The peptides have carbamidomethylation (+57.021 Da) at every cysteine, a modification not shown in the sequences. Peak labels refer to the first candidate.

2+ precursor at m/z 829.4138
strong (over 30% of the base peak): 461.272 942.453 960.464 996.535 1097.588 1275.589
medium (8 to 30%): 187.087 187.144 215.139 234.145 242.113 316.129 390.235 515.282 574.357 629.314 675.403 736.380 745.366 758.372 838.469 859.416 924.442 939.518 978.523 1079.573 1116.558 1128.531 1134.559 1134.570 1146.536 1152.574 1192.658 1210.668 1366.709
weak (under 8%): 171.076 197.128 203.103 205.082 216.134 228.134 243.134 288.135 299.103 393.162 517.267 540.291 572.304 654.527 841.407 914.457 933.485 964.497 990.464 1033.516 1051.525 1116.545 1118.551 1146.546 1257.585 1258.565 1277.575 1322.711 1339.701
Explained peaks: 205.082 y2 +AD, 393.162 y4 +TS, 203.103 b2 +TT, 736.380 b6, 964.497 b8 +DL, 1051.525 b9 +S, 1152.574 b10 +T, 1366.709 b12 +IT, 1146.546 y11-H2O, 1033.516 b9-H2O, 517.267 b9-H2O^2, 1134.570 b10-H2O
Peptide matches:
1. TTYKLEDLSTITSAD: high
Modifications: none
Formula: C71H116N16O29
Theoretical neutral mass: 1656.8094 Da
Precursor error: +2.2 ppm
Explained intensity: 8%
Protein: Subtilase family protein (SAMN05444388_101751, A0A1M5H8U8)
Neutral mass: 1656.813 Da

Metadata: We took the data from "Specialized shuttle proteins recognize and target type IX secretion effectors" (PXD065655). organism=Flavobacterium johnsoniae. Protein digestion was performed with trypsin. The mass spectrometer used for acquisition was Q Exactive Plus. Fragment m/z values are singly charged equivalents where a charge could be assigned, and as recorded otherwise.